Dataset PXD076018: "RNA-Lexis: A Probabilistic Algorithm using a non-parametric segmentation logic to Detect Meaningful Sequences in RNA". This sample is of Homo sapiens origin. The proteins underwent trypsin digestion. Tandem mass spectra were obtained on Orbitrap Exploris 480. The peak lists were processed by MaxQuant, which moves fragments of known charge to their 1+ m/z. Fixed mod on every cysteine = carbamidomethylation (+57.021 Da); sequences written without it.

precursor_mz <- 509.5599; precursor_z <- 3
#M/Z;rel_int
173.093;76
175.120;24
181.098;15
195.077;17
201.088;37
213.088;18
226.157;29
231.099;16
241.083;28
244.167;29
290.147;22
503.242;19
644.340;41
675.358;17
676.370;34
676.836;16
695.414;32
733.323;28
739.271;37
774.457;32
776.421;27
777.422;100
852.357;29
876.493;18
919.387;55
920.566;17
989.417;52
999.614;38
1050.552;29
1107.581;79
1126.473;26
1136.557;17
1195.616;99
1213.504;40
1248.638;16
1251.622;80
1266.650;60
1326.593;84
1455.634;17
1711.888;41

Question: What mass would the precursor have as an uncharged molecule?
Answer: That works out to 1525.658 Da: (m/z − 1.00728) × 3.

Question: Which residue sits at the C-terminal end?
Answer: R (arginine).

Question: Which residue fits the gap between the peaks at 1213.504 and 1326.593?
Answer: Here the gap is 113.089, a match for leucine or isoleucine (L/I) with its residue mass of 113.084.

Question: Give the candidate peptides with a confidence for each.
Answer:
#1 AEISHHISSCDDR (0.99)

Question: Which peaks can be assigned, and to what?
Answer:
- a2, 173.09
- y1, 175.12
- b2, 201.09
- y2, 290.15
- y6, 739.27
- y7, 852.36
- y8, 989.42
- y9, 1126.47
- y10, 1213.50
- y11, 1326.59
- y12, 1455.63

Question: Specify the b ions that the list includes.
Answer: b2.

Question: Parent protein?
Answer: Gametocyte-specific factor 1 (GTSF1, Q8WW33), residues 62 to 74.

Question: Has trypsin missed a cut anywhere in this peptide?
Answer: Missed sites: 0.

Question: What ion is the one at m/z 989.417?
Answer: What appears at m/z 989.417 is y8, namely the last 8 residues (HISSCDDR), charge 1+.